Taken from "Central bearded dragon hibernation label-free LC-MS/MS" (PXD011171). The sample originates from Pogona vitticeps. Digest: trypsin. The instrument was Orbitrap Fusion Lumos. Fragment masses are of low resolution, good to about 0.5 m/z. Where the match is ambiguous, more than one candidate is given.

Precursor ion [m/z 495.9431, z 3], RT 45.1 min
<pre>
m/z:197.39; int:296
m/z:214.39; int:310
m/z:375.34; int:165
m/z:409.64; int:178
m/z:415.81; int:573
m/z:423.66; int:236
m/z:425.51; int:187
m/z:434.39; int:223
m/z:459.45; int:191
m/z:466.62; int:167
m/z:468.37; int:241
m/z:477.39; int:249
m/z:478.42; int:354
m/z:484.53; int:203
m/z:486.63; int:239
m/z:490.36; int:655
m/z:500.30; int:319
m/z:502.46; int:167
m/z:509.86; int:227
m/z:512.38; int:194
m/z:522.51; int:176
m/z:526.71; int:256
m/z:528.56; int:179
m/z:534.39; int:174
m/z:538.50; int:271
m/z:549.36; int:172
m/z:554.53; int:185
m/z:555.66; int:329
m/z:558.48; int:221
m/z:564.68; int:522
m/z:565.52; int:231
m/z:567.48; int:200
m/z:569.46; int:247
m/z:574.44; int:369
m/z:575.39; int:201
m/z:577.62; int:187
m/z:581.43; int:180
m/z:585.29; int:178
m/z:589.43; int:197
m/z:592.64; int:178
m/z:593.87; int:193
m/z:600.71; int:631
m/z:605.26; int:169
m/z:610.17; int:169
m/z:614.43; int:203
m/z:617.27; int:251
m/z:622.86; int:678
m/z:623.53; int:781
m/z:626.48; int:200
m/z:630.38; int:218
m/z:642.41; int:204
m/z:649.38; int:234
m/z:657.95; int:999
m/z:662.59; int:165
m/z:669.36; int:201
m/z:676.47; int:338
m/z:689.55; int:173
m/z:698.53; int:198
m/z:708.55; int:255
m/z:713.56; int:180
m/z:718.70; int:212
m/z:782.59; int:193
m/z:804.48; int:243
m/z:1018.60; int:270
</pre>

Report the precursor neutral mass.
1484.807 Da, the result of (m/z minus 1.00728) times 3.

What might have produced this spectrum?
QIPETLKIETGEK (confident)

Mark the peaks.
622.86 [y(11)^2+], 490.36 [parent-H2O^3+], 415.81 [y(11)^3+], 574.44 [y(10)^2+], 676.47 [y(6)], 214.39 [a(2)], 1018.60 [y(9)], 569.46 [b(5)], 804.48 [y(7)], 468.37 [b(4)], 509.86 [y(9)^2+], 434.39 [y(4)], 459.45 [y(8)^2+], 577.62 [b(10)^2+]

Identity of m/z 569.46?
The ion at m/z 569.46 is b(5), corresponding to the first 5 residues (QIPET), charge 1+.

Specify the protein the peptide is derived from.
NADH dehydrogenase [ubiquinone] iron-sulfur protein 3, mitochondrial (NDUFS3, A0A6J0UAU7), residues 239 to 251.

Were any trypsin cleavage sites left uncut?
No cut occurred after K7, so the count is 1.

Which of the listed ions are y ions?
y4, y6, y7, y8, y9, y10 and y11.